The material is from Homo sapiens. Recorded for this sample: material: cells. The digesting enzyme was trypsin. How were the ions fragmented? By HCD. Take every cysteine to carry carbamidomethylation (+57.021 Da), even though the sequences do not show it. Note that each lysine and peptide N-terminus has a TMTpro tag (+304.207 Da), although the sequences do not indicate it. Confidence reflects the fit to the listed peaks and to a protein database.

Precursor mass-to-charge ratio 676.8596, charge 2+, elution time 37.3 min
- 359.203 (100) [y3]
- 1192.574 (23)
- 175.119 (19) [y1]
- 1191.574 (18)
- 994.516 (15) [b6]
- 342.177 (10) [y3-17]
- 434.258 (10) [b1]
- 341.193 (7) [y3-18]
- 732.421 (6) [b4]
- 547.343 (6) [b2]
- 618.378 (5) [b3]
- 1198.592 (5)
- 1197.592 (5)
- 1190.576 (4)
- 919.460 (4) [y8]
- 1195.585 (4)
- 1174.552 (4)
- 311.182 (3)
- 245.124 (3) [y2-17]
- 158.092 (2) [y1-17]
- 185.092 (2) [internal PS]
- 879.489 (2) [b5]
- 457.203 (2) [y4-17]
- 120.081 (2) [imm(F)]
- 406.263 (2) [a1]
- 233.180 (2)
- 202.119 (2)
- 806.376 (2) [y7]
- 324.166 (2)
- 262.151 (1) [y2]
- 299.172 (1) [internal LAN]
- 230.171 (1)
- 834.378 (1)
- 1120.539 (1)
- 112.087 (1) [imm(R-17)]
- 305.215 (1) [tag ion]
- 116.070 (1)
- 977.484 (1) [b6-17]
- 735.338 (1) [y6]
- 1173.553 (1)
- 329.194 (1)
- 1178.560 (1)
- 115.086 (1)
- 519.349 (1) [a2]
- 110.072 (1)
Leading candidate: ELANFDPSR [99%]
Mods: only the fixed ones
Molecular formula: C53[13C]7H94N14[15N]2O19
Monoisotopic mass: 1351.7057 Da
Explained intensity: 72%
Protein: Lipolysis-stimulated lipoprotein receptor (LSR, Q86X29)
Species: Homo sapiens
Measured neutral mass: 1351.705 Da